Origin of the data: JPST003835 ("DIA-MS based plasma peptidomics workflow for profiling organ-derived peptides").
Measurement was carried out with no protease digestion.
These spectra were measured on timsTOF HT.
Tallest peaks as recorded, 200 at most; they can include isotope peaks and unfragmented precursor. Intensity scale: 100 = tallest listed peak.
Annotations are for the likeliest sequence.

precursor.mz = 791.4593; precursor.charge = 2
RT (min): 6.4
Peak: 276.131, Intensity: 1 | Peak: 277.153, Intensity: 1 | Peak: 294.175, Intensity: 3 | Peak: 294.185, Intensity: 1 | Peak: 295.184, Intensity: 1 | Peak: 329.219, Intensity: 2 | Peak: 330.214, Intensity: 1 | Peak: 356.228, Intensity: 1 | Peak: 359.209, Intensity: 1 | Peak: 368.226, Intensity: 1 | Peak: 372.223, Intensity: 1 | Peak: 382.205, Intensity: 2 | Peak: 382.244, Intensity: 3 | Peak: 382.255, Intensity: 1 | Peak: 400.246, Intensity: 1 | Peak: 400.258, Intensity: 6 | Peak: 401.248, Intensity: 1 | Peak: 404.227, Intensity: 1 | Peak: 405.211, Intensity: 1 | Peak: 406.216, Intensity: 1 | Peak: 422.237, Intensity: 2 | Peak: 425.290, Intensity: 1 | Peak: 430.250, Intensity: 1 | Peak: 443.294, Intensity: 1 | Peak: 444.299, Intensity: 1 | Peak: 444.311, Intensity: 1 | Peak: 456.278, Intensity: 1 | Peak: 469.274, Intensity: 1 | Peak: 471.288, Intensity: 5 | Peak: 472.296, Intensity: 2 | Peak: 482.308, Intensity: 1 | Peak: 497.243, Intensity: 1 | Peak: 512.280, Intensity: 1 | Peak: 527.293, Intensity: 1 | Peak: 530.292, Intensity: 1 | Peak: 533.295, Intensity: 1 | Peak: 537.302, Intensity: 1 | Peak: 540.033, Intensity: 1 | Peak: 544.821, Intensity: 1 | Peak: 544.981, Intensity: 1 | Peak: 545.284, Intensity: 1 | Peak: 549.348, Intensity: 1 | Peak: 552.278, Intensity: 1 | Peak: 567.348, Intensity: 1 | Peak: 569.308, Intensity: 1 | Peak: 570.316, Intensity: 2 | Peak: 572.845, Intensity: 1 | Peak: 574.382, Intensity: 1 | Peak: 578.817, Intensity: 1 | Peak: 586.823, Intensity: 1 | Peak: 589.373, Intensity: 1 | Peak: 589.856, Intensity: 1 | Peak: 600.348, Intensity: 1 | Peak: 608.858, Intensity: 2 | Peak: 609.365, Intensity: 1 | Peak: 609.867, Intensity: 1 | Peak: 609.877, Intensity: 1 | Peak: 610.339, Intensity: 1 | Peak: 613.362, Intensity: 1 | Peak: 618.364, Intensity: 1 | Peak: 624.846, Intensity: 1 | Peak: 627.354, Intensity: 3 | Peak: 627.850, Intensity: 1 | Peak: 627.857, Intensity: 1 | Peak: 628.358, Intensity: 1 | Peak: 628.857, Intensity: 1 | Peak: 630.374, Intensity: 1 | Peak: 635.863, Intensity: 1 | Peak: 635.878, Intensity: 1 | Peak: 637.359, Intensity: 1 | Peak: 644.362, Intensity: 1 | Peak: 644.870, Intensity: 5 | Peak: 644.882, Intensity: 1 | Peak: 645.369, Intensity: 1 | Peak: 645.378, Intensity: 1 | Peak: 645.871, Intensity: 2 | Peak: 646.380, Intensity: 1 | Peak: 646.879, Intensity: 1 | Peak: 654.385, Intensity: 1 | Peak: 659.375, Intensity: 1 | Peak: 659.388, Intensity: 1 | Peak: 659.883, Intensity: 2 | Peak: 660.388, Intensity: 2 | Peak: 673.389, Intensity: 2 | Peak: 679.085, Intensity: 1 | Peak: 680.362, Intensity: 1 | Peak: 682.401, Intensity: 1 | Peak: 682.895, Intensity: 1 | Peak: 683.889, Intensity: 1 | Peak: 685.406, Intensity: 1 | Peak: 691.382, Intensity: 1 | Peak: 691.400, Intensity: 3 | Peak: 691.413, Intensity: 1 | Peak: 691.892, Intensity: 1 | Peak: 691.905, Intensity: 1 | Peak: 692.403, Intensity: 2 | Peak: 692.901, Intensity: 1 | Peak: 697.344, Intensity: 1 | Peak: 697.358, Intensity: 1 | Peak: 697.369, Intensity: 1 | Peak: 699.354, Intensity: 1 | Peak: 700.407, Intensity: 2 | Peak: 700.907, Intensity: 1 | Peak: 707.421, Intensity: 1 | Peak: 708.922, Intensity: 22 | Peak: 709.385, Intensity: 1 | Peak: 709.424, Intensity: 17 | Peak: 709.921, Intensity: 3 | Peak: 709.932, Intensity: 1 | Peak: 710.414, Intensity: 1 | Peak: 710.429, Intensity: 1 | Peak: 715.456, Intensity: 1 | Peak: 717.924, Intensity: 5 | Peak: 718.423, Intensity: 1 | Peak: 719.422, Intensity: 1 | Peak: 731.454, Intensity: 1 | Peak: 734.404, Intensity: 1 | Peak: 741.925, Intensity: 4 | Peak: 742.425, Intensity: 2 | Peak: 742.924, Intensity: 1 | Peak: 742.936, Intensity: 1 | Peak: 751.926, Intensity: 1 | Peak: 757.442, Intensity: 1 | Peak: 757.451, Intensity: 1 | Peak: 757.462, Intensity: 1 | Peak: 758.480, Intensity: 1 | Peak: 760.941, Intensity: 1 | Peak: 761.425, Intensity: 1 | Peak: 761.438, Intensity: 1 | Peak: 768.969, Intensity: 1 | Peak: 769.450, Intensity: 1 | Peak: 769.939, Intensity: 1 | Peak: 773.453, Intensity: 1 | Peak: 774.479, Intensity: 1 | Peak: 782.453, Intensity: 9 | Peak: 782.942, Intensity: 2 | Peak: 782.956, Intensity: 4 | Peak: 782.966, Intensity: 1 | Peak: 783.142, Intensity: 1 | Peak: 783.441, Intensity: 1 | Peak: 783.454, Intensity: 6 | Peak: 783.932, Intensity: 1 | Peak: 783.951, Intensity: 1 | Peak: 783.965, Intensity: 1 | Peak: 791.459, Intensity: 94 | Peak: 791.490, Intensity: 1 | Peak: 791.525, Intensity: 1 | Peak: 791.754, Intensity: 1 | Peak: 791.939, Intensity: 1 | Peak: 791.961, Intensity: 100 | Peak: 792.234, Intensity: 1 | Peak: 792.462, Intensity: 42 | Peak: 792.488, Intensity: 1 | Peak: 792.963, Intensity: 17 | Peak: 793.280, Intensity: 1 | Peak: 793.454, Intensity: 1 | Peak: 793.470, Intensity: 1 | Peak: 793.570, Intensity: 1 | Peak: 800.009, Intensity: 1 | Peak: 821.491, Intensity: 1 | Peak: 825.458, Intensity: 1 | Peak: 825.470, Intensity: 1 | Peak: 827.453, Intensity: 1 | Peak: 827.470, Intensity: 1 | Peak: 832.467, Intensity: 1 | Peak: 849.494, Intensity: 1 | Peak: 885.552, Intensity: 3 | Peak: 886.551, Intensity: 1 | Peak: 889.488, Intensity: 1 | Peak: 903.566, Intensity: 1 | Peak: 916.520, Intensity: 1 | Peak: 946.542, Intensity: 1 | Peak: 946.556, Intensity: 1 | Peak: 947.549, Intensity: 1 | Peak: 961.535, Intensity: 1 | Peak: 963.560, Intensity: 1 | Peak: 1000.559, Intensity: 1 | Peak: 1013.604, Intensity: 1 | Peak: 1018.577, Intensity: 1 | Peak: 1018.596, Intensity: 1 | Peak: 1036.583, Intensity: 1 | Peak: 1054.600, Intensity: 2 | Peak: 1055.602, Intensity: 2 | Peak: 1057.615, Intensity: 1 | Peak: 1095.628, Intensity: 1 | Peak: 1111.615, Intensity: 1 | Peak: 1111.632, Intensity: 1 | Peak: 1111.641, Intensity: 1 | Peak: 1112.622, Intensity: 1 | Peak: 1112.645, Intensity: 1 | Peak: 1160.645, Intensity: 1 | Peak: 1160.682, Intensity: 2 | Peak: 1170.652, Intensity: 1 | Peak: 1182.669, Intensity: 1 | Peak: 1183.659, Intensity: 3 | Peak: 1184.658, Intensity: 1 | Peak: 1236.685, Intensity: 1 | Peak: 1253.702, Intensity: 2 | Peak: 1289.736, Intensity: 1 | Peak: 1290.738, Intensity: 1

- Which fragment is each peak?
  294.185 [y2]; 422.237 [y3]; 569.308 [y4]; 697.369 [y5]; 825.458 [y6]; 1054.600 [y8]; 1111.632 [y9]; 1182.669 [y10]; 1253.702 [y11]; 627.354 [y11²⁺]; 691.400 [y12²⁺]; 741.925 [y13²⁺]; 329.219 [b3]; 400.258 [b4]; 471.288 [b5]; 757.462 [b8]; 885.552 [b9]; 1013.604 [b10]; 1160.682 [b11]; 644.870 [b12²⁺]; 708.922 [b13²⁺]; 277.153 [y2-NH3]; 404.227 [y3-H2O]; 405.211 [y3-NH3]; 552.278 [y4-NH3]; 1036.583 [y8-H2O]; 1236.685 [y11-NH3]; 682.401 [y12-H2O²⁺]; 382.244 [b4-H2O]; 635.863 [b12-H2O²⁺]; 700.407 [b13-NH3²⁺]; 782.453 [precursor-H2O²⁺]; 782.942 [precursor-NH3²⁺]; 791.459 [precursor²⁺]; 372.223 [internal TKAA]; 472.296 [b5 iso1]; 627.857 [y11²⁺ iso1]; 628.358 [y11²⁺ iso2]; 628.857 [y11²⁺ iso3]; 645.369 [b12²⁺ iso1]; 691.905 [y12²⁺ iso1]; 700.907 [b13-NH3²⁺ iso1]; 709.424 [b13²⁺ iso1]; 709.921 [b13²⁺ iso2]; 710.429 [b13²⁺ iso3]; 742.425 [y13²⁺ iso1]; 742.924 [y13²⁺ iso2]; 782.956 [precursor-H2O²⁺ iso1]; 886.551 [b9 iso1]; 1055.602 [y8 iso1]; 1112.645 [y9 iso1]

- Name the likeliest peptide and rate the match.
  VTKAAGTKKQFQKF, probability 0.99

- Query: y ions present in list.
  y2, y3, y4, y5, y6, y8, y9, y10, y11, y12 and y13.

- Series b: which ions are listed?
  b3, b4, b5, b8, b9, b10, b11, b12 and b13.